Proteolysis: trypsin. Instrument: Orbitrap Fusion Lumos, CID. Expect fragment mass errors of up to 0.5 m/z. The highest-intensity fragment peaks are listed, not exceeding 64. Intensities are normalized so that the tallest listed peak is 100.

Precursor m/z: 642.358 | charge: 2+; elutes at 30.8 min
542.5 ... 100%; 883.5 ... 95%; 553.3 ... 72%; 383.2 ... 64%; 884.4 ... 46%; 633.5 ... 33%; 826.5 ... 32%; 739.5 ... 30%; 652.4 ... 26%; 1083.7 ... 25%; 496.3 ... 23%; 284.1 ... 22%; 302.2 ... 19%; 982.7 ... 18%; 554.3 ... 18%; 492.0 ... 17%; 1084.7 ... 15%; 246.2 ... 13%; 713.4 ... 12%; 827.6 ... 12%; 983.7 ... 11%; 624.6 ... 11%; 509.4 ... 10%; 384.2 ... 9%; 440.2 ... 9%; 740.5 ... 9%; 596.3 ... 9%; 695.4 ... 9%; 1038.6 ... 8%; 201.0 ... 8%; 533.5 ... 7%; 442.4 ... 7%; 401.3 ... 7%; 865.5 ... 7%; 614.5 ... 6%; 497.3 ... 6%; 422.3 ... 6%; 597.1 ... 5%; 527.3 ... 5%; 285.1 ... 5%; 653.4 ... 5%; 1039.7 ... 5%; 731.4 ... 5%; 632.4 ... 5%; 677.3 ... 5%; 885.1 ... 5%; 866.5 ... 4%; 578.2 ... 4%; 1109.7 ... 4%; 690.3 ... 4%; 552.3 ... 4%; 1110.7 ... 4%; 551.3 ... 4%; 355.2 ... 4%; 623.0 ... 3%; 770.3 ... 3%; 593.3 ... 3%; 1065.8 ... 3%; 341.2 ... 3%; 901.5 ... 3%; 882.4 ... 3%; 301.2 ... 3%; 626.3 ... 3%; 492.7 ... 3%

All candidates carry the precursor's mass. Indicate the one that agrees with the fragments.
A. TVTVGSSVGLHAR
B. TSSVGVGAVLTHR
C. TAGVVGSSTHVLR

Answer: A, TVTVGSSVGLHAR.

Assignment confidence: very strong
Peak assignments: y_2 (246.2), y_3 (383.2), y_4 (496.3), y_5 (553.3), y_6 (652.4), y_7 (739.5), y_8 (826.5), y_9 (883.5), y_9++ (442.4), y_10 (982.7), y_10++ (492.0), y_11 (1083.7), y_11++ (542.5), b_2 (201.0), b_3 (302.2), b_4 (401.3), b_7 (632.4), b_8 (731.4), b_10 (901.5), b_11 (1038.6), b_12 (1109.7), y_9-H2O (865.5), b_3-H2O (284.1), b_5-H2O (440.2), b_6-H2O (527.3), b_7-H2O (614.5), b_8-H2O (713.4), precursor-H2O++ (633.5), y_3 M+1 (384.2), y_4 M+1 (497.3), y_5 M+1 (554.3), y_6 M+1 (653.4), y_7 M+1 (740.5), y_8 M+1 (827.6), y_9 M+1 (884.4), y_10 M+1 (983.7), b_11 M+1 (1039.7), y_11 M+1 (1084.7), b_12 M+1 (1110.7)